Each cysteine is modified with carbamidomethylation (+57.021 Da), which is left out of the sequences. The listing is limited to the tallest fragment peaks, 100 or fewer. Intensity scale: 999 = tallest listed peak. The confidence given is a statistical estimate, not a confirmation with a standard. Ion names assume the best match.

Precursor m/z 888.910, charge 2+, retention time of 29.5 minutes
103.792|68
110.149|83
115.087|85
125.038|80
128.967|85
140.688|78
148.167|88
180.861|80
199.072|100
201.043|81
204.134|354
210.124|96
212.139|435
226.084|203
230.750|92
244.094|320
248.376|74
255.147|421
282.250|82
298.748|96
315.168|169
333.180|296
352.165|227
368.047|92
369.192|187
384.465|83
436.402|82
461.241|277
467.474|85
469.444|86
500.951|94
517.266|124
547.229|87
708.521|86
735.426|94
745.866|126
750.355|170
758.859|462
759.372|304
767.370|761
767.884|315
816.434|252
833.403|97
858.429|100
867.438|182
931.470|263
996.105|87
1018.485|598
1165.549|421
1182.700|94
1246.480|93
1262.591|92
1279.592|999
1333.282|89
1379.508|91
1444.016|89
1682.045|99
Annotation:
mz,ion
204.134,y2 +GK
333.180,y3 +E
461.241,y4 +Q
816.434,y7 +NQL
1018.485,y9 +SD
1165.549,y10 +F
1279.592,y11 +N
767.370,y13 2+ +PR[Deamidated]
244.094,b2 +EN
315.168,y3-H2O
758.859,y13-NH3 2+
226.084,b2-H2O
255.147,PR[Deamidated] internal
369.192,NPR[Deamidated] internal
Assignment: ENPR[Deamidated]NFSDNQLQEGK
Probability correct: 99%
Alternative assignments: none close
Share of listed intensity explained: 53%
Bond coverage: 8 of 14
Residues whose order the peaks leave open: E1-N2, P3-R4, S7-D8, N9-L11, G14-K15

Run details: The sample was sourced from Homo sapiens. Protease for the digest: trypsin. Fragmentation mode: HCD.